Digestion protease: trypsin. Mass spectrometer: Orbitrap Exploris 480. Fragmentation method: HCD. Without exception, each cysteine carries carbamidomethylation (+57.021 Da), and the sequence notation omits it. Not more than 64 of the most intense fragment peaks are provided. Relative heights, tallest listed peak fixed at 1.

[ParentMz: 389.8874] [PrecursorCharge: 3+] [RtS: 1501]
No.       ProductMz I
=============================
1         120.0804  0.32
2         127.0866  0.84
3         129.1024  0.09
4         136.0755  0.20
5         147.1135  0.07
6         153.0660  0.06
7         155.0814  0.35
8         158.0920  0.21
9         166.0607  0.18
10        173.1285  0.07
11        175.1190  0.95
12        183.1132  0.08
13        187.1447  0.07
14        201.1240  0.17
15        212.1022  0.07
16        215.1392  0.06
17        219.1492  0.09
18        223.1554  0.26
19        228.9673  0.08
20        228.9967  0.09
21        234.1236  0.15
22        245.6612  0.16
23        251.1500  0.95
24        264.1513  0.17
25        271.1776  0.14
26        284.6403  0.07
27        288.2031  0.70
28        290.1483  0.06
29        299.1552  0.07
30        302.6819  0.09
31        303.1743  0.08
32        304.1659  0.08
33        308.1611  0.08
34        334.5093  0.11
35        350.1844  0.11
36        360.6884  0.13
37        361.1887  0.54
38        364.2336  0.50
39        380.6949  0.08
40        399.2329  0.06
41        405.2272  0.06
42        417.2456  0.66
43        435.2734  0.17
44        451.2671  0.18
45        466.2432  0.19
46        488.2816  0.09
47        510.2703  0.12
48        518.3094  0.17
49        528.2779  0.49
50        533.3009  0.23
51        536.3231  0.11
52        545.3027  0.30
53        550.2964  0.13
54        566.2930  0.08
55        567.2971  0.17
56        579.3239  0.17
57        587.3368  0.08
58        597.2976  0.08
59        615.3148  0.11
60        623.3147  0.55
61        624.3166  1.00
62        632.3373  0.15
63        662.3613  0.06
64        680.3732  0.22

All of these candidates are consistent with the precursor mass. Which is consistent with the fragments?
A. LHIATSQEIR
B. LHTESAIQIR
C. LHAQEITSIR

A; LHIATSQEIR.

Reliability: 99%
Annotation: y1-NH3 (158.0920) | y1 (175.1190) | a2 (223.1554) | b2 (251.1500) | y4-H2O++ (264.1513) | y2-NH3 (271.1776) | y2 (288.2031) | b6-H2O++ (303.1743) | y5-NH3++ (308.1611) | b3 (364.2336) | y3-H2O (399.2329) | y3 (417.2456) | b4 (435.2734) | b5-H2O (518.3094) | y4-NH3 (528.2779) | b5 (536.3231) | y4 (545.3027) | y5-NH3 (615.3148) | y5 (632.3373)